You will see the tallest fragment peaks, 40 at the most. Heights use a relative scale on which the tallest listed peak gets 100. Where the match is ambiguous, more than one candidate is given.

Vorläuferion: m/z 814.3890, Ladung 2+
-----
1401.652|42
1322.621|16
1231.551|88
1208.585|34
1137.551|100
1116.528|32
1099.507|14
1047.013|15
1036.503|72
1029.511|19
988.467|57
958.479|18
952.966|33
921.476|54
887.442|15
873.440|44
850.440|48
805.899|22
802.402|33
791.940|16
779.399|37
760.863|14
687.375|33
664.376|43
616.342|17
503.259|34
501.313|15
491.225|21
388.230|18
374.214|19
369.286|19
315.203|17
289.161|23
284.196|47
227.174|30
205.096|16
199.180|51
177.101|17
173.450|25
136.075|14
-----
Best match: GFTNATDAADYLVNR (99%)
Mods: none; Chemical formula: C70H106N20O25; Calculated mass: 1626.7638 Da; Intensity explained: 41%; Source protein: Argininosuccinate lyase (argH, C0D5X5); Position in protein: 364-378; Organism: [Clostridium] asparagiforme
Annotation: 136.075 = imm Y; 177.101 = a2; 205.096 = b2; 289.161 = y2; 388.230 = y3; 491.225 = b5; 501.313 = y4; 664.376 = y5; 779.399 = y6; 850.440 = y7; 921.476 = y8; 1036.503 = y9; 1137.551 = y10; 1208.585 = y11; 1322.621 = y12
Another precursor seems to contribute: LIGIDQDADAIEAAGR [z=2] - 227.174 = b2; 284.196 = b3; 374.214 = y4; 503.259 = y5; 616.342 = y6; 687.375 = y7; 802.402 = y8; 873.440 = y9; 988.467 = y10; 1116.528 = y11; 1231.551 = y12; 1401.652 = y14

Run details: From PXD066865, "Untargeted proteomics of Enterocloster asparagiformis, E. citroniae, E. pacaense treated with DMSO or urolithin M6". Anaerobic cultures treated 4 h with 50 µM urolithin M6 or DMSO; cells pelleted, PBS-washed, sonicated in Tris/NaCl lysis buffer with protease inhibitors; soluble proteins analysed by untargeted LC-MS/MS on an Orbitrap Fusion. Recorded for this sample: material: cell lysate; treatment: vehicle (DMSO); time: 4 h. Digestion of the proteins employed trypsin. Mass spectrometer used: Orbitrap Fusion.